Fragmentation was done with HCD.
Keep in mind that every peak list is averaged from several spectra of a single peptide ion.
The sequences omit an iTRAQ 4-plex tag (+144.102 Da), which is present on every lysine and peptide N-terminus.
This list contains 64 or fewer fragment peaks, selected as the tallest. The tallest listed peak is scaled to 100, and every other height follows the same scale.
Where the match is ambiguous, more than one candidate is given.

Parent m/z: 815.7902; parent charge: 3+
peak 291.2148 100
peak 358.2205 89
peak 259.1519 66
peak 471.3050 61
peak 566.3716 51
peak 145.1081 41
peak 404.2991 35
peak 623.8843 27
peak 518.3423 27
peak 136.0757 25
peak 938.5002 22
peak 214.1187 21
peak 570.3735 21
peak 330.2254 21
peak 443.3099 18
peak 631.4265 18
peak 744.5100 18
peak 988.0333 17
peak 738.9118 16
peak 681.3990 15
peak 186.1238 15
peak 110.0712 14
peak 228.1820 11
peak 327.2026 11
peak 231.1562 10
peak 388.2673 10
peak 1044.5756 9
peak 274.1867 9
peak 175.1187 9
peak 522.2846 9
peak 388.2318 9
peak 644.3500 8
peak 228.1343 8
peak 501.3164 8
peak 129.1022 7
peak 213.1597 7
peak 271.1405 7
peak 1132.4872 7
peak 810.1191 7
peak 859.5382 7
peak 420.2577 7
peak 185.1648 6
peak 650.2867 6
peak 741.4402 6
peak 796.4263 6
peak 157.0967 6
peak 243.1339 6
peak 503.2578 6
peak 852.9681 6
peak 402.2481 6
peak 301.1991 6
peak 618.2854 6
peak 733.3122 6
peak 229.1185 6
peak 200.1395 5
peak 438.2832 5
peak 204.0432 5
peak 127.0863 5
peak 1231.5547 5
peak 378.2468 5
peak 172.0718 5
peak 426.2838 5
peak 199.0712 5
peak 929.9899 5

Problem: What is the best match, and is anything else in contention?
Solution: NVIVGNLDDDDKDILNLK
Chance of being right: 99%

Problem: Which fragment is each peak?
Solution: 291.2148 (y1), 358.2205 (b2), 259.1519 (b1), 471.3050 (b3), 566.3716 (y7²⁺), 145.1081 (whole tag), 404.2991 (y2), 623.8843 (y8²⁺), 518.3423 (y3), 938.5002 (y14²⁺), 570.3735 (b4), 330.2254 (a2), 443.3099 (a3), 631.4265 (y4), 744.5100 (y5), 988.0333 (y15²⁺), 738.9118 (y10²⁺), 681.3990 (y9²⁺), 231.1562 (a1), 1044.5756 (y16²⁺), 274.1867 (y1-NH3), 388.2318 (DK internal), 228.1343 (NL internal), 501.3164 (y3-NH3), 129.1022 (VG-CO internal), 213.1597 (VI internal), 271.1405 (VGN internal), 810.1191 (prec-NH3³⁺), 859.5382 (y6), 185.1648 (VI-CO internal), 741.4402 (b6), 796.4263 (y11²⁺), 157.0967 (VG internal), 503.2578 (DDK internal), 852.9681 (y12²⁺), 618.2854 (DDDK internal), 229.1185 (LD internal), 200.1395 (NL-CO internal), 172.0718 (GN internal), 929.9899 (y14-NH3²⁺)